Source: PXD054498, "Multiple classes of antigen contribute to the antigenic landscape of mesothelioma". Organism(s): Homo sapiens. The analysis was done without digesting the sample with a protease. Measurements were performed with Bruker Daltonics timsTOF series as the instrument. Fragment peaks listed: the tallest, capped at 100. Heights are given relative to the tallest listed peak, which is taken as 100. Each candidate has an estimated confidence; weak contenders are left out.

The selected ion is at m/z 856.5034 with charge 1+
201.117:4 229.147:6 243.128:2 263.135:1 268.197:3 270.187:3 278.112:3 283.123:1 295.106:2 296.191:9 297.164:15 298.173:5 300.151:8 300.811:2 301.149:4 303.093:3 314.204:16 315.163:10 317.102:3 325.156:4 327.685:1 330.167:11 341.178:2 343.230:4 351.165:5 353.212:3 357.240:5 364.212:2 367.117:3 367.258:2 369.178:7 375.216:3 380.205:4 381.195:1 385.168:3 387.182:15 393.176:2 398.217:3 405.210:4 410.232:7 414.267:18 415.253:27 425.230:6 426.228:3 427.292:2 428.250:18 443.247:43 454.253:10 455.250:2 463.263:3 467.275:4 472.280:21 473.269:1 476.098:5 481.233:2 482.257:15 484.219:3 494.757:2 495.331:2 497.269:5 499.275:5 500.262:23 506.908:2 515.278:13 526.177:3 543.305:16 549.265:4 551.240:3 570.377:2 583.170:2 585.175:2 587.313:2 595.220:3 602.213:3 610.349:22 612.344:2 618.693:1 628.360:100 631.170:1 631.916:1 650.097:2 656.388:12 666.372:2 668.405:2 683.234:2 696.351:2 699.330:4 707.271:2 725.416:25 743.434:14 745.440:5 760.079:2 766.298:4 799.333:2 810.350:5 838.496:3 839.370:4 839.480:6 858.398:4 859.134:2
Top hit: ISLEGKPL - favoured; or LSLEGKPL - outside chance
These differ only by I and L, which have the same mass.
Precursor neutral mass: 855.496 Da
What each peak is (first sequence): b6 (628.360); b4 (443.247); a4 (415.253); b7 (725.416); b5 (500.262); b6-H2O (610.349); internal-LEGK (428.250); y4 (414.267); b3 (314.204); y5 (543.305); b5-H2O (482.257); internal-SLEG (387.182); y7 (743.434); y6 (656.388); internal-SLE (330.167); internal-EGK (315.163); internal-LEG (300.151); precursor-NH3 (839.480); b4-H2O (425.230); y2 (229.147); y3 (357.240); b2 (201.117); b4-H2O 13C (426.228); precursor-H2O (838.496); internal-LE (243.128)